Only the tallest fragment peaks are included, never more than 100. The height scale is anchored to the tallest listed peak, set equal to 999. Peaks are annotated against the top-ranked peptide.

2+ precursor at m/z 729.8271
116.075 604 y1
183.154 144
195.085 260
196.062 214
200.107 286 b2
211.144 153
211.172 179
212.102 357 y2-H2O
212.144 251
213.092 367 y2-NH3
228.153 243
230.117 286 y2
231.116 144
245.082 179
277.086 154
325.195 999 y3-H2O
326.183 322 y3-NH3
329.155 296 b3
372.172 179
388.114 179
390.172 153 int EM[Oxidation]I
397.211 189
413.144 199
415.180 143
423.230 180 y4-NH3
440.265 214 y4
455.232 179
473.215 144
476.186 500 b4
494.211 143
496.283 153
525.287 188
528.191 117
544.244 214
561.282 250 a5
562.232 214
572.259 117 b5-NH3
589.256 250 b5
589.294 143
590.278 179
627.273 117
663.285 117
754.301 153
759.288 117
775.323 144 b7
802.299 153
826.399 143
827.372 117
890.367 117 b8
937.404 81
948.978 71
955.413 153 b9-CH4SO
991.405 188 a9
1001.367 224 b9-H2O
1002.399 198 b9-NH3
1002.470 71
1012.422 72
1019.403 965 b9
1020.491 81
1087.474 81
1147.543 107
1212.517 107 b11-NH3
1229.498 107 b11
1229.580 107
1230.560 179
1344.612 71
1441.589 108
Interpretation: AQEM[Oxidation]IGEDEPLNP
Conf.: 99%
Alternative assignments: none in contention
Theoretical neutral mass: 1457.6344 Da
Intensity explained: 53%
Bond coverage: 9 of 12
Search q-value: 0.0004
Precursor neutral mass: 1457.640 Da

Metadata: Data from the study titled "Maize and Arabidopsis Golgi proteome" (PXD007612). Species in the dataset: Arabidopsis thaliana and Zea mays. Proteolysis: trypsin. What were the spectra measured on? TripleTOF 5600.